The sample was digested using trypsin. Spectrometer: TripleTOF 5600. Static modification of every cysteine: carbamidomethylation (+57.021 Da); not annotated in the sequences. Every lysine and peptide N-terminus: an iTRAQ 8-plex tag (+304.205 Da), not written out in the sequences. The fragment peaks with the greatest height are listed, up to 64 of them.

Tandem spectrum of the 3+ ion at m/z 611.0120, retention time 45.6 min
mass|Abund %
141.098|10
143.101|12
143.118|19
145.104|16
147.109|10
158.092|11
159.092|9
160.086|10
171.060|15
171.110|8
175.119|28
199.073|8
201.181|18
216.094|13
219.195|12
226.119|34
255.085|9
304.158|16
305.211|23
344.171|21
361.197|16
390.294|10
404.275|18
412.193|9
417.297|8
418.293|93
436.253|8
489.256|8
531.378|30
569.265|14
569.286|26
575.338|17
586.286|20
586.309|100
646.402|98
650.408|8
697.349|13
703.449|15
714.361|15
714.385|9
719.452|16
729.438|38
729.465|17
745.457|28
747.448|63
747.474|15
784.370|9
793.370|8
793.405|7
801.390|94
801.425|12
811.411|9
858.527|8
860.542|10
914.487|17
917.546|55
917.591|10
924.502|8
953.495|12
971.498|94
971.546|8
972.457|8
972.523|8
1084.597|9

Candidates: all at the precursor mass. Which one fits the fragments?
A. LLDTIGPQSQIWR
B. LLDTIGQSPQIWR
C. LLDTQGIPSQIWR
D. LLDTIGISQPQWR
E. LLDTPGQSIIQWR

Pick D, LLDTIGISQPQWR.

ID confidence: confident
Peak assignments: 143.118 [int. IG-CO]; 158.092 [y1-NH3]; 159.092 [immonium W]; 171.110 [int. IG]; 175.119 [y1]; 226.119 [int. QP]; 305.211 [tag ion]; 344.171 [y2-NH3]; 361.197 [y2]; 390.294 [a1]; 412.193 [int. PQW]; 418.293 [b1]; 489.256 [y3]; 531.378 [b2]; 569.286 [y4-NH3]; 586.309 [y4]; 646.402 [b3]; 697.349 [y5-NH3]; 714.361 [y5]; 719.452 [a4]; 729.438 [b4-H2O]; 747.448 [b4]; 784.370 [y6-NH3]; 801.390 [y6]; 860.542 [b5]; 914.487 [y7]; 917.546 [b6]; 953.495 [y8-H2O]; 971.498 [y8]; 1084.597 [y9]